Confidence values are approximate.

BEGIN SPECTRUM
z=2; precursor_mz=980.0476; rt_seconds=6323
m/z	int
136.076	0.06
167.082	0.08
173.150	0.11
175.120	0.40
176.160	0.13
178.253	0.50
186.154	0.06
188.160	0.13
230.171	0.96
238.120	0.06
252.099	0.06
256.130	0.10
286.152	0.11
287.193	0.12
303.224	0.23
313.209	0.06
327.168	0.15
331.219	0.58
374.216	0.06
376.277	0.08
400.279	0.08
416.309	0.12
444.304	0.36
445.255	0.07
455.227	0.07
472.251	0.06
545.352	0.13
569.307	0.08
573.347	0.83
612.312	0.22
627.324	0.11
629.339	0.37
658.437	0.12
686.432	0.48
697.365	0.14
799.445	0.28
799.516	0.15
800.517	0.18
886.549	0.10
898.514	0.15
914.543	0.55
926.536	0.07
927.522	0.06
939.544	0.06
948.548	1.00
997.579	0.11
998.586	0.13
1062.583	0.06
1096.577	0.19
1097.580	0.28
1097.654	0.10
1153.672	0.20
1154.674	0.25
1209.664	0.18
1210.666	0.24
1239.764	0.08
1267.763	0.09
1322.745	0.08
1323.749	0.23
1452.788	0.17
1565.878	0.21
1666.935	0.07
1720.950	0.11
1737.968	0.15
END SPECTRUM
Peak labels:
- 230.171: whole tag
- 573.347: b3
- 331.219: b1
- 914.543: b6
- 686.432: b4
- 175.120: y1
- 629.339: y6
- 444.304: b2
- 799.445: y8
- 1154.674: b9-CH4SO M+1
- 1210.666: y12-CH4SO M+1
- 303.224: a1
- 612.312: y6-NH3
- 1153.672: b9-CH4SO
- 1096.577: y11-CH4SO
- 1209.664: y12-CH4SO
- 898.514: y9
- 799.516: b5
- 327.168: PSAA internal
- 998.586: b7-CH4SO M+1
- 545.352: a3
- 416.309: a2
- 658.437: a4
- 997.579: b7-CH4SO
- 286.152: y2-NH3
- 256.130: PSA internal
- 886.549: a6
- 1322.745: y13-CH4SO
- 445.255: y4
- 455.227: PSAAQ internal
- 374.216: y3
- 238.120: PSA-H2O internal
Matches:
* (tmt)-TIELLDM(ox)VGIPSAAQR - 0.99
Molecular formula: C82[13C]4H148N21[15N]O27S
Calculated mass: 1958.0710 Da
Precursor mass error: +4.9 ppm
Matched intensity: 63%
Protein match: Oligopeptide/dipeptide ABC transporter, ATPase subunit (Dhaf_0456, B8G200)
Species: Desulfitobacterium hafniense
Measured neutral mass: 1958.081 Da
Residues the ladder does not order: G9-I10, P11-S12, A14-Q15

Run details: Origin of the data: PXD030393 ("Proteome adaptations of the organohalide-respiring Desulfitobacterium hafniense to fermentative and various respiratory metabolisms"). Species sampled: Desulfitobacterium hafniense DCB-2. Proteins were proteolysed with trypsin. Instrument and fragmentation method: Orbitrap Fusion Lumos, HCD.